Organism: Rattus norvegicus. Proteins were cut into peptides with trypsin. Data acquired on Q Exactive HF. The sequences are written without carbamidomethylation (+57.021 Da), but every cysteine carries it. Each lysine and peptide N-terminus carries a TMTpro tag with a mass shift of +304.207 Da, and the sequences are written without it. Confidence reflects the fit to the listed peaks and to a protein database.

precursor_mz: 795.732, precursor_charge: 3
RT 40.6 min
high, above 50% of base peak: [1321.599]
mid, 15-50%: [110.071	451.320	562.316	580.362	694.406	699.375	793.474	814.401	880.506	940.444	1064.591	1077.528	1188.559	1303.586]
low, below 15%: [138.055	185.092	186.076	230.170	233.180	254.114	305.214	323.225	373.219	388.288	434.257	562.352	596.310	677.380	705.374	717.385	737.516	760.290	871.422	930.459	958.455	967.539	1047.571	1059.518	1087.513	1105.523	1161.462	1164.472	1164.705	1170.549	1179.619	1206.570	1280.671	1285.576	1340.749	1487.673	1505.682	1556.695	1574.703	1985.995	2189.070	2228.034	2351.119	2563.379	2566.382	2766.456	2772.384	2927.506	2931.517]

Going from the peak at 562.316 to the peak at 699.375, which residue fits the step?
Delta = 137.059; match: histidine (H) (residue mass 137.059).

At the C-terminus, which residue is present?
K = lysine.

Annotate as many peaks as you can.
| m/z | ion |
|---|---|
| 1321.599 | b9 |
| 694.406 | y3 |
| 1064.591 | y7 |
| 699.375 | b3 |
| 1303.586 | b9-18 |
| 451.320 | y1 |
| 814.401 | b4 |
| 562.316 | b2 |
| 940.444 | b6-18 |
| 580.362 | y2 |
| 1188.559 | b8-18 |
| 793.474 | y4 |
| 880.506 | y5 |
| 1077.528 | a7 |
| 110.071 | imm(H) |
| 958.455 | b6 |
| 871.422 | b5 |
| 1087.513 | b7-18 |
| 967.539 | y6 |
| 1574.703 | b12-18 |
| 434.257 | b1 |
| 1105.523 | b7 |
| 1487.673 | b11-18 |
| 1206.570 | b8 |
| 305.214 | whole tag |
| 1179.619 | y8 |
| 930.459 | a6 |
| 1047.571 | y7-17 |
| 677.380 | y3-17 |
| 1280.671 | y9 |
| 1505.682 | b11 |
| 185.092 | internal PS |
| 562.352 | y2-18 |

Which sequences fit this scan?
EQHN(+0.98)GSFTDPSSVNEK, 99%

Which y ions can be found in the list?
y1, y2, y3, y4, y5, y6, y7, y8 and y9.